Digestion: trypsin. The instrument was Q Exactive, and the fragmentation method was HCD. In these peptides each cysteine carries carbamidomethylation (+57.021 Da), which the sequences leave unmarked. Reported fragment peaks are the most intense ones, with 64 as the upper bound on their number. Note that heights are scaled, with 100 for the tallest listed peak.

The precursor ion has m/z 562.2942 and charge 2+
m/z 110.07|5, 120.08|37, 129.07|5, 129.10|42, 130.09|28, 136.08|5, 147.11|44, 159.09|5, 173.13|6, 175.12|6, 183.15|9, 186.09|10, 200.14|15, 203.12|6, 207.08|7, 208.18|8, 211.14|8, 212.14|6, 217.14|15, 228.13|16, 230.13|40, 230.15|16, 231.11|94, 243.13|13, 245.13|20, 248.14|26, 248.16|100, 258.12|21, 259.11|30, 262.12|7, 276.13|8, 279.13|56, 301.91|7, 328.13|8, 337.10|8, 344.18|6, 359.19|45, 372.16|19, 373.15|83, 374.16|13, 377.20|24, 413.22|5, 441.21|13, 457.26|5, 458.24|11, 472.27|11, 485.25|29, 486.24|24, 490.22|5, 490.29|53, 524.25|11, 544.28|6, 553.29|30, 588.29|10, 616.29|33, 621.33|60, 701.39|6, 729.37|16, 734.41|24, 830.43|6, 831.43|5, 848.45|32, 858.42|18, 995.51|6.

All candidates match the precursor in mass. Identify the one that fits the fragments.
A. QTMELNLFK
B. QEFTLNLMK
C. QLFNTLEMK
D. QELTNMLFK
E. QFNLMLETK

The answer is E. b and y ions matched: 2 for A, 2 for B, 3 for C, 3 for D and 8 for E.

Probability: 99%
Assigned peaks: 248.16 y2, 373.15 b3-17, 621.33 y5, 490.29 y4, 359.19 y3-18, 147.11 y1, 129.10 y1-18, 120.08 immonium F, 616.29 b5-18, 848.45 y7, 553.29 precursor-18^2, 259.11 b2-17, 485.25 b4-18, 130.09 y1-17, 248.14 a2, 377.20 y3, 734.41 y6, 486.24 b4-17, 258.12 b2-18, 245.13 int(LM), 372.16 b3-18, 858.42 b7-18, 230.15 y2-18, 729.37 b6-18, 228.13 int(NL), 200.14 int(NL-28), 217.14 int(LM-28), 243.13 int(LE), 276.13 b2, 262.12 int(FN), 344.18 int(LET), 831.43 y7-17